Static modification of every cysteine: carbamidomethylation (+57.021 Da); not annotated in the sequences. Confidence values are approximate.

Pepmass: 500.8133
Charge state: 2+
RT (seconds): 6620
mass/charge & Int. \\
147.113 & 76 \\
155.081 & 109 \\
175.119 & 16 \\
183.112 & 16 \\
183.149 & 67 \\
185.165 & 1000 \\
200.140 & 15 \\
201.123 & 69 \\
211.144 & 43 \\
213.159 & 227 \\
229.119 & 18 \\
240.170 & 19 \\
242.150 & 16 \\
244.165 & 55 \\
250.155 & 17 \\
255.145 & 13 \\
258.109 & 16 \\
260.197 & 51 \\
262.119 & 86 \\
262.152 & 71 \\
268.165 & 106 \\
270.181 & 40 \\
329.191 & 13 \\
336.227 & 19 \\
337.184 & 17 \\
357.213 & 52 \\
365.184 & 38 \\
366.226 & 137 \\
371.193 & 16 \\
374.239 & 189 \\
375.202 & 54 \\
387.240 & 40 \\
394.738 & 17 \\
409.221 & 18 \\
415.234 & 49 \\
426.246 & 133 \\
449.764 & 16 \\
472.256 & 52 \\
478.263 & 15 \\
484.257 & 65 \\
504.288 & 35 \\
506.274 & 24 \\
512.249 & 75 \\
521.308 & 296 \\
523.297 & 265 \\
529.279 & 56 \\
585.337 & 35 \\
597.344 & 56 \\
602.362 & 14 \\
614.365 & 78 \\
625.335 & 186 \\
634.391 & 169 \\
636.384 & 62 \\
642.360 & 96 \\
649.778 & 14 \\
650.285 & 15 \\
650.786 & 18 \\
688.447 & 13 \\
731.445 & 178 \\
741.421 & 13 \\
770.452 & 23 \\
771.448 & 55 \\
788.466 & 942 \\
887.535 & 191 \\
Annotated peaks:
y1 +K: 147.113
y2 +I: 260.197
y3 +N: 374.239
y4 +F: 521.308
y5 +L: 634.391
y6 +P: 731.445
y6 2+: 366.226
y7 +G: 788.466
y7 2+: 394.738
y8 +V: 887.535
b2 +IV: 213.159
b3 +G: 270.181
y3-NH3: 357.213
a2: 185.165
internal GP: 155.081
internal PL-CO: 183.149
internal PL: 211.144
internal FN: 262.119
internal GPL: 268.165
internal LFN: 375.202
internal GPLF: 415.234
internal PLFN: 472.256
internal PLFNI: 585.337
ID: IVGPLFNIK - firm, 99%
Elemental formula: C49H81N11O11 | Explained intensity: 69% | Cleavages seen: 8 of 8 | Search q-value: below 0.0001 | Protein: HAMP domain-containing protein (B9G79_04280, A0A1Z3N5S8) | Protein's organism: Bdellovibrio bacteriovorus

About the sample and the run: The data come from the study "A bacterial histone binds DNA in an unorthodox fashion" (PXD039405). Experimental condition: organism: Bdellovibrio bacteriovorus; material: cells; extract: whole cell extract; method: Q Exactive, HCD, 120 min gradient. The proteins underwent trypsin digestion. For these spectra the fragmentation method was HCD.